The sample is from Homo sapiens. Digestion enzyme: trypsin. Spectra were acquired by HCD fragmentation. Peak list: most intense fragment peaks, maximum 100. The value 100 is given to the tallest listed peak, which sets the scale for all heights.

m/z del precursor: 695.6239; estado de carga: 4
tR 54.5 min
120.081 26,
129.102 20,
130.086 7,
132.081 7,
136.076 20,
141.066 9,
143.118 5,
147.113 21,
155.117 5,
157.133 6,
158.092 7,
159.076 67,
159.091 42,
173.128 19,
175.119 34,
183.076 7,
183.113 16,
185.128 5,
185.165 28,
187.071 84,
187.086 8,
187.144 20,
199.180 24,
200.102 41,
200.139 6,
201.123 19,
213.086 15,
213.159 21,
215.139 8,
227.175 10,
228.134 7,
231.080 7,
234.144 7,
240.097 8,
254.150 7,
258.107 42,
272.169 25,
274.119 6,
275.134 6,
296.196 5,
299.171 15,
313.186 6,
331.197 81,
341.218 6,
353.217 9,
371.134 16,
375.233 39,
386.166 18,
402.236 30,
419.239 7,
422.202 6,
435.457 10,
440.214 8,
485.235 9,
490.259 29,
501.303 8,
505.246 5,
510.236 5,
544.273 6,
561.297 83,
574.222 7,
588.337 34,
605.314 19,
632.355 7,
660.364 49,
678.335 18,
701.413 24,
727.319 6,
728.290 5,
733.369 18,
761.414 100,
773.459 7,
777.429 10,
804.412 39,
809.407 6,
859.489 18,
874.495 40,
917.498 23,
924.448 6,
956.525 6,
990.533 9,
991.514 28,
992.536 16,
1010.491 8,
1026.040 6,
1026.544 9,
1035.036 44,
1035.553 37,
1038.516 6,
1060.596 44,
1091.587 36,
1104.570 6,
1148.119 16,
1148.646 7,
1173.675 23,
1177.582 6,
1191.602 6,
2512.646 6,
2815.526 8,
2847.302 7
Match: DAAQVILSAIDEHDKISVLTVADTVR (very high)
Calculated monoisotopic mass: 2778.4763 Da; Bonds covered: 17 of 25; Organism: Homo sapiens; Precursor neutral mass: 2778.466 Da
Peak annotations:
* 761.414 = y7
* 187.071 = b2
* 561.297 = y5
* 159.076 = a2
* 660.364 = y6
* 1060.596 = y10
* 1035.036 = y19^2+
* 258.107 = b3
* 200.102 = int. AQ
* 874.495 = y8
* 375.233 = y3
* 1091.587 = y20^2+
* 175.119 = y1
* 490.259 = y4
* 991.514 = y18^2+
* 185.165 = int. VI-CO
* 199.180 = int. IL-CO
* 1173.675 = y11
* 213.159 = int. VI
* 187.144 = int. LT-CO
* 173.128 = int. LS-CO
* 201.123 = int. LS
* 386.166 = b4
* 1148.119 = y21^2+
* 183.113 = int. LS-H2O
* 299.171 = int. AQV
* 227.175 = int. IL
* 777.429 = y14^2+
* 485.235 = b5
* 1026.544 = y19-H2O^2+ 13C
* 215.139 = int. LT
* 240.097 = b3-H2O
* 158.092 = y1-NH3
* 228.134 = int. QV
* 544.273 = y5-NH3
* 157.133 = int. AI-CO
* 200.139 = int. QV-CO
* 1026.040 = y19-H2O^2+
* 956.525 = y9-NH3
* 341.218 = int. QVI
* 185.128 = int. AI
Probably co-isolated: DSWNAGIM(+15.99)TVMSALSVAPSK (3+, m/z 694.34): y1 147.113, y2 234.144, y3 331.197, y4 402.236, y5 501.303, b5 574.222, y6 588.337, y7 701.413, y9 859.489